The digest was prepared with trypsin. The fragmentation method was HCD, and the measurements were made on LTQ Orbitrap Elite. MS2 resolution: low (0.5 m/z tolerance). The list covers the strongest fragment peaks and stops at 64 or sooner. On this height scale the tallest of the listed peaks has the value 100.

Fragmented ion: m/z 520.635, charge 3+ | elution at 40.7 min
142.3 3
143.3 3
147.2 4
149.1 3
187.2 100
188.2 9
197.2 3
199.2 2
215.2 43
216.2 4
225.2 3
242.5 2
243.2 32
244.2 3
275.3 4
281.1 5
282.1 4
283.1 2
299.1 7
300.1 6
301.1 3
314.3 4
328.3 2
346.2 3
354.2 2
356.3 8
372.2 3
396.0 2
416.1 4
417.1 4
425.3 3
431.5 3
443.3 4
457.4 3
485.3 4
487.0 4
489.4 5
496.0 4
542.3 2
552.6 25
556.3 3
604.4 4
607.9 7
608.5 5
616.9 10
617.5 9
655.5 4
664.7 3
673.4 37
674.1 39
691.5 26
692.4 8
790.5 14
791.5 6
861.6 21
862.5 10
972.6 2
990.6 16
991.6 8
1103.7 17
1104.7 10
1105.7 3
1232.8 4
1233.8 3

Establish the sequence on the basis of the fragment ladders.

Given a precursor m/z of 520.635 and a charge of 3+, the neutral mass equals 1558.883 Da.

Reading the y ions from the C-terminus, with water plus a proton (19.018) as the start:
y1 147.2: +128.2 = K/Q
y2 275.3: +128.1 = K/Q
y4 489.4: +214.1 = tentatively D + V, or L/I + T, order unknown
y5 604.4: +115.0 = D
y6 691.5: +87.1 = S
y7 790.5: +99.0 = V
y8 861.6: +71.1 = A
y9 990.6: +129.0 = E
y10 1103.7: +113.1 = L/I
y11 1232.8: +129.1 = E
Delta mass, final y ion to intact peptide (MH+): 327.1 = unidentified residues

b-ion series, N-terminus onward, starting at 1.007 (a proton):
b2 215.2: +214.2 = tentatively D + V, or L/I + T, order unknown
b3 328.3: +113.1 = L/I
b4 457.4: +129.1 = E

Result: [gap 214.2]LELEAVSD[gap 214.1](K/Q)(K/Q), incomplete where a mass is shown. L is written for L/I.

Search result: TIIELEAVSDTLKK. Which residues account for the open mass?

- TI: calculated 214.132, observed 214.2
- TL: calculated 214.132, observed 214.1
Calculated mass 1558.882 Da; observed 1558.883 Da.

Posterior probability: 99%
Assigned peaks: 147.2 = y(1), 187.2 = a(2), 197.2 = b(2)-H2O, 215.2 = b(2), 275.3 = y(2), 328.3 = b(3), 396.0 = y(7)²⁺, 431.5 = y(8)²⁺, 457.4 = b(4), 489.4 = y(4), 496.0 = y(9)²⁺, 552.6 = y(10)²⁺, 604.4 = y(5), 616.9 = y(11)²⁺, 673.4 = y(12)²⁺, 691.5 = y(6), 692.4 = y(6) iso1, 790.5 = y(7), 791.5 = y(7) iso1, 861.6 = y(8), 862.5 = y(8) iso1, 972.6 = y(9)-H2O, 990.6 = y(9), 991.6 = y(9) iso1, 1103.7 = y(10), 1104.7 = y(10) iso1, 1232.8 = y(11), 1233.8 = y(11) iso1